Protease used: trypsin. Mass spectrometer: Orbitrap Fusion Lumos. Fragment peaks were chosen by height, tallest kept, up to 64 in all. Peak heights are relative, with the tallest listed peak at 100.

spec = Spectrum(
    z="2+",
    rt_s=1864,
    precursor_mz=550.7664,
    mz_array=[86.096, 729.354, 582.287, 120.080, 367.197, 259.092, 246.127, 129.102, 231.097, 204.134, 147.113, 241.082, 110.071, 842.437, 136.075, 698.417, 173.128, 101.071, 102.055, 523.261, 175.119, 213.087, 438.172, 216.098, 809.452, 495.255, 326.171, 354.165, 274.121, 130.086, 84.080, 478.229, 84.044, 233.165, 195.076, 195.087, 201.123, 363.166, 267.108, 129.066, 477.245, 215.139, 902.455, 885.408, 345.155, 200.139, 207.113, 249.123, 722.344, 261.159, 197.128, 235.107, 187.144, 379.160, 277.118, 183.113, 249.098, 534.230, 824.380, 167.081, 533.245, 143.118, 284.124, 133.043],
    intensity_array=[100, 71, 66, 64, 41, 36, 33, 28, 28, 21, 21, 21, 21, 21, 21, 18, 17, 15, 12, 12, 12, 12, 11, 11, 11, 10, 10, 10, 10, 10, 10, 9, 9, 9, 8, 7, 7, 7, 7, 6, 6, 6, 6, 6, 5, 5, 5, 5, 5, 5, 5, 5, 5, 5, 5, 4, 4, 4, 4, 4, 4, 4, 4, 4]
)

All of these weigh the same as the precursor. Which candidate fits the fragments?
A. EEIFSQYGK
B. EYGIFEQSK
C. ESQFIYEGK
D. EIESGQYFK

Answer: A

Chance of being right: 99%
Matched peaks:
- 84.044: immonium E-H2O
- 84.080: immonium K-NH3
- 86.096: immonium L/I
- 101.071: immonium Q
- 102.055: a1
- 120.080: immonium F
- 129.102: y1-H2O
- 130.086: y1-NH3
- 136.075: immonium Y
- 147.113: y1
- 204.134: y2
- 207.113: internal FS-CO
- 216.098: internal SQ
- 231.097: a2
- 233.165: internal IF-CO
- 235.107: internal FS
- 241.082: b2-H2O
- 259.092: b2
- 261.159: internal IF
- 345.155: internal FSQ-H2O
- 354.165: b3-H2O
- 363.166: internal FSQ
- 367.197: y3
- 379.160: internal SQY
- 477.245: y4-H2O
- 478.229: y4-NH3
- 495.255: y4
- 582.287: y5
- 729.354: y6
- 842.437: y7